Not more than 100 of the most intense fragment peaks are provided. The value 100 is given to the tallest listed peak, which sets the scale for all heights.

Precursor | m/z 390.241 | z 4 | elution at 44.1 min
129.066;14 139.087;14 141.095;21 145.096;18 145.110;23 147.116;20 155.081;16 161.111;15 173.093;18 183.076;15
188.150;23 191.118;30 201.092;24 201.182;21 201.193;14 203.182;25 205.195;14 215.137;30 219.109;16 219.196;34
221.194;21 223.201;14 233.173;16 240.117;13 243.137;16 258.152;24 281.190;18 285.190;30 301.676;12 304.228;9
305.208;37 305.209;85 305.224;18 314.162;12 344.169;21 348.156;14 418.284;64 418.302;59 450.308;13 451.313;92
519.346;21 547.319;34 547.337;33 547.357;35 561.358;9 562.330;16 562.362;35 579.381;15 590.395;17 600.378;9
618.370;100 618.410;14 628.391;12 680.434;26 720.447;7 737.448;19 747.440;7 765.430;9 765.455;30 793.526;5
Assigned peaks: 451.313 (y1 +K[iTRAQ8plex]) | 579.381 (y2 +Q) | 680.434 (y3 +T) | 793.526 (y4 +L) | 418.302 (b1 +[iTRAQ8plex]-L) | 547.337 (b2 +E) | 618.370 (b3 +A) | 765.455 (b4 +F) | 562.362 (y2-NH3) | 562.330 (y7-NH3++) | 600.378 (b3-H2O) | 747.440 (b4-H2O) | 519.346 (a2) | 590.395 (a3) | 348.156 (internal-EAF)
Possible identities: {"[iTRAQ8plex]-LEAFLTQK[iTRAQ8plex]": "99%"}
Modified residues: an iTRAQ 8-plex tag on the N-terminus and an iTRAQ 8-plex tag on K8; Molecular formula: C58[13C]14H120N16[15N]2O19; Theoretical neutral mass: 1556.9388 Da; Bonds covered: 7 of 7; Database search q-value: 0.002; Observed mass: 1556.935 Da

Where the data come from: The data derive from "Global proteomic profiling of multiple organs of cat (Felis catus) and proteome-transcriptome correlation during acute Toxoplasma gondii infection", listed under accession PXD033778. The sample comes from Felis catus. Experimental condition: time: 7 days post-infection. Protein cleavage by trypsin. Acquisition instrument: TripleTOF 5600.